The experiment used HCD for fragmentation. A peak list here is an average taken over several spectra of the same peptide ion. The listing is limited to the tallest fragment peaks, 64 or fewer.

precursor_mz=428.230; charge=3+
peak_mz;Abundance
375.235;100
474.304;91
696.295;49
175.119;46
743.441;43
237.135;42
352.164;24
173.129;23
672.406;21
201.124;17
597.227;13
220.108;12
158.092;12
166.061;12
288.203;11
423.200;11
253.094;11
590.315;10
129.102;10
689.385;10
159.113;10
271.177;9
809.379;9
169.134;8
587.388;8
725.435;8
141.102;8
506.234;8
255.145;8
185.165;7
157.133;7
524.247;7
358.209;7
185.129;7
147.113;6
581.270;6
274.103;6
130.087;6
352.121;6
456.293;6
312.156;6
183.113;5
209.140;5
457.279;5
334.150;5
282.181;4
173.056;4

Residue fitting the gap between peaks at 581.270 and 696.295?
Gap of 115.025 observed, consistent with residue mass 115.027 for aspartate (D).

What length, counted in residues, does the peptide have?
The peptide has 12 residues.

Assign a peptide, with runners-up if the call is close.
VHDATGDIVSLR (prob. 0.99)

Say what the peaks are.
158.092 = y1-NH3, 173.056 = internal-GD, 173.129 = internal-SL-CO, 175.119 = y1, 183.113 = internal-SL-H2O, 201.124 = internal-SL, 209.140 = a2, 237.135 = b2, 253.094 = internal-HD, 271.177 = y2-NH3, 274.103 = internal-TGD, 288.203 = y2, 334.150 = b3-H2O, 352.164 = b3, 358.209 = y3-NH3, 375.235 = y3, 423.200 = b4, 456.293 = y4-H2O, 457.279 = y4-NH3, 474.304 = y4, 506.234 = b5-H2O, 524.247 = b5, 581.270 = b6, 587.388 = y5, 696.295 = b7, 809.379 = b8

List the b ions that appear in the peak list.
b2, b3, b4, b5, b6, b7 and b8.

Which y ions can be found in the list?
y1, y2, y3, y4 and y5.

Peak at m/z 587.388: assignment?
m/z 587.388 is assigned as y5, that is, the last 5 residues (IVSLR), charge 1+.